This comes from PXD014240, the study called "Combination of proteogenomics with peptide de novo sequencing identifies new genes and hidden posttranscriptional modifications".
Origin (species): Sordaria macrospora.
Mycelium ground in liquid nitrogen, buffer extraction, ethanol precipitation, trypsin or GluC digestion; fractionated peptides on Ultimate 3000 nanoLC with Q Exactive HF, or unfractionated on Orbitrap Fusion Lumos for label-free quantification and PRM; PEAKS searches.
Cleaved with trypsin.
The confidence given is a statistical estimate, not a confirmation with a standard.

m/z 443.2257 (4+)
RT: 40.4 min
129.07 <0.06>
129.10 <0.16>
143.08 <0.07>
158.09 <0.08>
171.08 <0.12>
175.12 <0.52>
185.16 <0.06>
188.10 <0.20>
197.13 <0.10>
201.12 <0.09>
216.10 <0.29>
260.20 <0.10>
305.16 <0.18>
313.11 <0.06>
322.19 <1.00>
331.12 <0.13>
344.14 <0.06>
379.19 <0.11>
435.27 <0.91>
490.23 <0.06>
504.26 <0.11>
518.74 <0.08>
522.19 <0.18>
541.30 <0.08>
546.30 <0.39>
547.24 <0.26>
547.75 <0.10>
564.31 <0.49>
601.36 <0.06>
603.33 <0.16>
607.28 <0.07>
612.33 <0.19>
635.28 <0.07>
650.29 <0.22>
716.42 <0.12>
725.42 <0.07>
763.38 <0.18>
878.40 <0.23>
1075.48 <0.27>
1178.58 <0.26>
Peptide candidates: {"NTDIKPHDDGLEIFR": 0.99}
Modifications: none | Precursor mass error: -0.4 ppm | Bonds covered: 7 of 14 | Taxon: Sordaria macrospora | Order taken from the database: N1-T2, I4-D9, G10-L11
Labelled peaks: y1-NH3 158.09, y1 175.12, a2 188.10, b2 216.10, y2-NH3 305.16, b3-H2O 313.11, y2 322.19, b3 331.12, y3 435.27, b9²⁺ 518.74, internal PHDDG 522.19, y4-H2O 546.30, y4 564.31, internal PHDDGL 635.28, b10-H2O 1075.48
Looks chimeric with: SKIDPALVEDIK (3+), giving y2 260.20, y4 504.26, b5 541.30, y5 603.33, b6 612.33, y6 716.42, b7 725.42